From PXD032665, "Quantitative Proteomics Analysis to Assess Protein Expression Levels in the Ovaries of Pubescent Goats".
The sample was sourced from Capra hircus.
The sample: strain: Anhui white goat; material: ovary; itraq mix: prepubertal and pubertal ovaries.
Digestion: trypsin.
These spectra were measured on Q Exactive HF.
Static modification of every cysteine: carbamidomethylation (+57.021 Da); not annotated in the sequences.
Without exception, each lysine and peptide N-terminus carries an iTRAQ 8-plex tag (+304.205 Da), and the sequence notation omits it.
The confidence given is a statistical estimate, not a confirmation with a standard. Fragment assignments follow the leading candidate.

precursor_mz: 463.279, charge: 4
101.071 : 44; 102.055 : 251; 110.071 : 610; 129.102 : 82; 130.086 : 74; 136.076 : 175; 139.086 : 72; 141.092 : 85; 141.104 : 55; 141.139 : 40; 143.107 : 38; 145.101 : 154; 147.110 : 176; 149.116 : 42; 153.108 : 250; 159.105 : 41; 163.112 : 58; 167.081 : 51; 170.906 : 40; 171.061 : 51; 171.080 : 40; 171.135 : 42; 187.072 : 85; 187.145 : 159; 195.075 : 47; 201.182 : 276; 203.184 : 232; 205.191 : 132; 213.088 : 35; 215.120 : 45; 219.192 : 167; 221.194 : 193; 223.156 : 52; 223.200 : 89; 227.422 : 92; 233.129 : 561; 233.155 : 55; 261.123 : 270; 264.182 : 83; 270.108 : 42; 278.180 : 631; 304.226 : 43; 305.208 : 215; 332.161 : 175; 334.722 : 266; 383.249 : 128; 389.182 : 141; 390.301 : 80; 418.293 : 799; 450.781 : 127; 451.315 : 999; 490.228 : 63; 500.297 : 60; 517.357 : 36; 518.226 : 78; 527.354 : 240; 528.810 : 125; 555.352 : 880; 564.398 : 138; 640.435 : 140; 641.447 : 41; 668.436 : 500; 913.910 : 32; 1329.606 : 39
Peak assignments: 451.315 y(1) | 555.352 b(2) | 418.293 b(1) | 278.180 b(2)²⁺ | 110.071 imm(H) | 233.129 int PY-CO | 668.436 b(3) | 261.123 int PY | 334.722 b(3)²⁺ | 102.055 imm(E) | 527.354 a(2) | 332.161 int PYA | 136.076 imm(Y) | 389.182 int PYAG | 640.435 a(3) | 564.398 y(2) | 383.249 b(4)²⁺ | 528.810 b(7)²⁺ | 187.072 int GE | 390.301 a(1) | 500.297 b(6)²⁺
Plausible peptides: {"LHIPYAGETLK": 0.99}
Modifications: only the fixed ones; Formula: C72[13C]14H140N20[15N]2O22; Calculated mass: 1849.0923 Da; Cleavages seen: 8 of 10; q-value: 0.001; Precursor neutral mass: 1849.087 Da